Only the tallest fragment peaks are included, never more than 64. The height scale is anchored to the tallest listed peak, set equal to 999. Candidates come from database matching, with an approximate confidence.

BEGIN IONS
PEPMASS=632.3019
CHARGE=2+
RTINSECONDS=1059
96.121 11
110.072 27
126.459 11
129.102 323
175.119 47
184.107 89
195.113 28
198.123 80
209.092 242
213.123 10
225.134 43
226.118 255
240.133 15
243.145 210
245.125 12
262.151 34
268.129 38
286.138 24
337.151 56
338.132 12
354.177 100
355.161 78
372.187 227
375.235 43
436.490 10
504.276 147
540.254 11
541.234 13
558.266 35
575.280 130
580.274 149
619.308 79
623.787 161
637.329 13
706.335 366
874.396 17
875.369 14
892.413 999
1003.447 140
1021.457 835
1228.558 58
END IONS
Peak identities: 175.119: y1 | 225.134: b2-H2O | 226.118: b2-NH3 | 243.145: b2 | 245.125: y2-NH3 | 262.151: y2 | 354.177: b3-H2O | 355.161: b3-NH3 | 372.187: b3 | 375.235: y3 | 504.276: y4 | 540.254: b4-H2O | 541.234: b4-NH3 | 558.266: b4 | 575.280: y9^2 | 619.308: y5 | 623.787: prec-NH3^2 | 706.335: y6 | 874.396: y7-H2O | 892.413: y7 | 1003.447: y8-H2O | 1021.457: y8
Match: NKEWSDELSR
Match confidence: 0.99
Lower-ranked matches: nothing close
Precursor error: +0.1 ppm; Intensity explained: 77%; Cleavages seen: 9 of 9; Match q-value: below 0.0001; Source protein: Uncharacterized protein (SMACR_03336, A0A8S8ZG01); Location: 888-897

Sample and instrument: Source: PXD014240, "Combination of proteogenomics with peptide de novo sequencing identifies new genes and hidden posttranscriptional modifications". This sample is of Sordaria macrospora origin. Recorded for this sample: strain: R19027 (wild type); genotype: wild type; genome: PRJNA391581; material: mycelium; time: 7 days; medium: BMM liquid medium; method: trypsin digestion, pH 8. Digestion of the proteins employed trypsin.